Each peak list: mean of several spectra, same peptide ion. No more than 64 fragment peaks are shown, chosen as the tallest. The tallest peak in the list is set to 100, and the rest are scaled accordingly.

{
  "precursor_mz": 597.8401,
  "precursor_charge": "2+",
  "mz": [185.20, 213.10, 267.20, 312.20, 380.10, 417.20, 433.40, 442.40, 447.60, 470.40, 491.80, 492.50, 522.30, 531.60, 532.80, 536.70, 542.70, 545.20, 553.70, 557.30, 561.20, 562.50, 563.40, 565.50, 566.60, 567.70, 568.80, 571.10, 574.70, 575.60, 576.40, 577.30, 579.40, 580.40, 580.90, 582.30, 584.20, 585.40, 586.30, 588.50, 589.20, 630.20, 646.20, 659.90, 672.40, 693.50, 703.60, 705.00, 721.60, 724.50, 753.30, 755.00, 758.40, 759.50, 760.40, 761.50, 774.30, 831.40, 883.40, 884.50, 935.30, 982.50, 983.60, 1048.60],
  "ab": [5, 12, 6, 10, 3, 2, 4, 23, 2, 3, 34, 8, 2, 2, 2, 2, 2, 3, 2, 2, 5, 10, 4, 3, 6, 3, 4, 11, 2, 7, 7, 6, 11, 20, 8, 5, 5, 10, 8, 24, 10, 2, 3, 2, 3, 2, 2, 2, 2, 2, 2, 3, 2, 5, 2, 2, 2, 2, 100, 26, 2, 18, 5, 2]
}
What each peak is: 672.40 is y(6) | 883.40 is y(8) +PN | 442.40 is y(8)^2+ | 982.50 is y(9) +V | 491.80 is y(9)^2+ | 213.10 is b(2) +VI | 312.20 is b(3) +V | 580.40 is b(6) +PNG | 1048.60 is b(10) | 185.20 is a(2) | 884.50 is y(8) 13C | 983.60 is y(9) 13C
Peptide: VIVPNGPEEIK
Estimated probability: 0.99
Molecular formula: C54H91N13O17
Cleavages seen: 5 of 10
Protein's organism: Schizosaccharomyces pombe
Order taken from the database: V1-I2, P4-N5, P7-I10

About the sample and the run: The sample derives from Schizosaccharomyces pombe. Fragmented using CID. Fragments were measured at unit resolution, so match them within 0.5 m/z.